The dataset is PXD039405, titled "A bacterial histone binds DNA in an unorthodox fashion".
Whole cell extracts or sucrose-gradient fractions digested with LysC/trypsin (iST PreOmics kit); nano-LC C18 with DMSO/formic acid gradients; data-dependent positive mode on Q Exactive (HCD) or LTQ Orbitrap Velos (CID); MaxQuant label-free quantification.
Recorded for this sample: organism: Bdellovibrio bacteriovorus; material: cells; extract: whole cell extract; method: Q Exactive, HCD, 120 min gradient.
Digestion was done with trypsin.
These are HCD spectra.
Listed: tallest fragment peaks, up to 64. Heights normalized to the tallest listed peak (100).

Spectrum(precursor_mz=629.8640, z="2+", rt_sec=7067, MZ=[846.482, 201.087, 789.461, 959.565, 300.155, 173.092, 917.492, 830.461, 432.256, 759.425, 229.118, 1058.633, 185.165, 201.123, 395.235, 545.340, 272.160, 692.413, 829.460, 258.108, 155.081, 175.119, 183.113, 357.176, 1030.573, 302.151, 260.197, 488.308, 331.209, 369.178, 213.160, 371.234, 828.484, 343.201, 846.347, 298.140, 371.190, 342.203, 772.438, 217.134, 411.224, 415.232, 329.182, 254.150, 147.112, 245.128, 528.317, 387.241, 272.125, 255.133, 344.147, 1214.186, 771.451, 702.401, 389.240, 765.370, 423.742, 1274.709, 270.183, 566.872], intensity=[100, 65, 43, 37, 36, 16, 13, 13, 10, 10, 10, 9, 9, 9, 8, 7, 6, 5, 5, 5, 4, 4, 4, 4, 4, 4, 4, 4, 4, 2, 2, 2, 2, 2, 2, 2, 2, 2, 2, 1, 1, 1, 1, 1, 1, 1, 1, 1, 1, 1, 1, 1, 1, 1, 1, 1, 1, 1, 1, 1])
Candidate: AEVIGPFLTGVR - 0.99
Modified residues: none | Theoretical neutral mass: 1257.7081 Da | Cleavages seen: 9 of 11 | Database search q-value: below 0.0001 | Measured neutral mass: 1257.713 Da
Labelled peaks:
175.119,y(1)
331.209,y(3)
432.256,y(4)
545.340,y(5)
692.413,y(6)
789.461,y(7)
395.235,y(7)++
846.482,y(8)
423.742,y(8)++
959.565,y(9)
1058.633,y(10)
201.087,b(2)
300.155,b(3)
415.232,y(4)-NH3
528.317,y(5)-NH3
771.451,y(7)-H2O
772.438,y(7)-NH3
829.460,y(8)-NH3
173.092,a(2)
272.160,a(3)
155.081,int(GP)
185.165,int(VI-CO)
213.160,int(VI)
217.134,int(PF-CO)
245.128,int(PF)
270.183,int(VIG)
302.151,int(GPF)
Probably mixed in: LDLSAGVDVEIK/2 at m/z 629.85, with y(1) 147.112, b(2) 229.118, y(2) 260.197, b(3) 342.203, y(3) 389.240, y(4) 488.308, y(6) 702.401, y(7) 759.425, y(8) 830.461, y(9) 917.492, y(10) 1030.573